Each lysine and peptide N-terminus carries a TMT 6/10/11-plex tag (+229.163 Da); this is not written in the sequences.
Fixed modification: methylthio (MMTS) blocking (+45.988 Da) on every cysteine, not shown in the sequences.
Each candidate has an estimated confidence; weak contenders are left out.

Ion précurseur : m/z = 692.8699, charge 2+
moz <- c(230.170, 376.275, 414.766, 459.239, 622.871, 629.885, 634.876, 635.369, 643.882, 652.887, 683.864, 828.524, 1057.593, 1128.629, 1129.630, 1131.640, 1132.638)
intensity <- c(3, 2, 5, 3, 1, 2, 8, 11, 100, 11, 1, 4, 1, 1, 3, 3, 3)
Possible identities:
1) NDGGS[+79.9663]RIK: very likely, 90%
PTMs: phosphorylation on S5
Chemical formula: C49[13C]8H100N15[15N]2O20P
Monoisotopic mass: 1383.7277 Da
Precursor mass error: -1.8 ppm
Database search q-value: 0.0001
Protein: Titin (Ttn, A2ASS6)
Position in protein: 15402-15409
Taxon: Mus musculus
Measured neutral mass: 1383.725 Da
Ions assigned:
m/z 643.882: parent-98^2
m/z 414.766: y6-98^2
m/z 828.524: y6-98
m/z 459.239: b2
m/z 230.170: cleaved tag
m/z 376.275: y1
m/z 683.864: parent-18^2

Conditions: The sample was taken from Mus musculus. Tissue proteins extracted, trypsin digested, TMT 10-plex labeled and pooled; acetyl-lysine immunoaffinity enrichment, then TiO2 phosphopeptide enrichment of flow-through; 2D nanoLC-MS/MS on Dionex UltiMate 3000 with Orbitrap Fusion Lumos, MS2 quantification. The enzyme used for digestion was trypsin. Instrument for these spectra: Orbitrap Fusion Lumos.